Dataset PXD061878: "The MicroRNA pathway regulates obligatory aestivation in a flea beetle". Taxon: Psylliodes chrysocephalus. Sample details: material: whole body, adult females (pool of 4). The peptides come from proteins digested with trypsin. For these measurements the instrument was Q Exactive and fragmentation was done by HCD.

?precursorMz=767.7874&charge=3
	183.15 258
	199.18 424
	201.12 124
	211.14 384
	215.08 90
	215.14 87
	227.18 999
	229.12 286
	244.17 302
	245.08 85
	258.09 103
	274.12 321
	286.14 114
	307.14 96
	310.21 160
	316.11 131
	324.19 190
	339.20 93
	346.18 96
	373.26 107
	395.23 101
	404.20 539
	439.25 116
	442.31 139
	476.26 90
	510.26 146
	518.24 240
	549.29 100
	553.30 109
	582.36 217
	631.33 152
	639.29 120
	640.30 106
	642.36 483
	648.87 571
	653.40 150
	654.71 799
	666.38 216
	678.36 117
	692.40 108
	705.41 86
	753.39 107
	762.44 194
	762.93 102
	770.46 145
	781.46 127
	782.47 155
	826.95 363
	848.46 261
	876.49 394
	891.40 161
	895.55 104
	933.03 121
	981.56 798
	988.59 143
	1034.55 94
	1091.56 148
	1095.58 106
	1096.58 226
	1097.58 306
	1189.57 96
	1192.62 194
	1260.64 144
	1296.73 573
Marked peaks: 227.18 = b2, 654.71 = y19³⁺, 981.56 = y19²⁺, 1296.73 = y13, 648.87 = y13²⁺, 642.36 = y6, 199.18 = a2, 876.49 = y17²⁺, 826.95 = y16²⁺, 666.38 = int. PLVENL, 762.44 = y15²⁺, 310.21 = int. PLV, 770.46 = y7, 933.03 = y18²⁺, 439.25 = int. PLVE, 553.30 = int. PLVEN, 692.40 = y20³⁺, 373.26 = y3, 705.41 = y14²⁺
Possible sequences: {"ILIPLVENLPSGTAIKPGDVVR": "99%"}
Calculated monoisotopic mass: 2300.3468 Da | Error: -2.8 ppm | Intensity explained: 48% | Bond coverage: 11 of 21 | Order taken from the database: P10-I15, P17-D19, V20-R22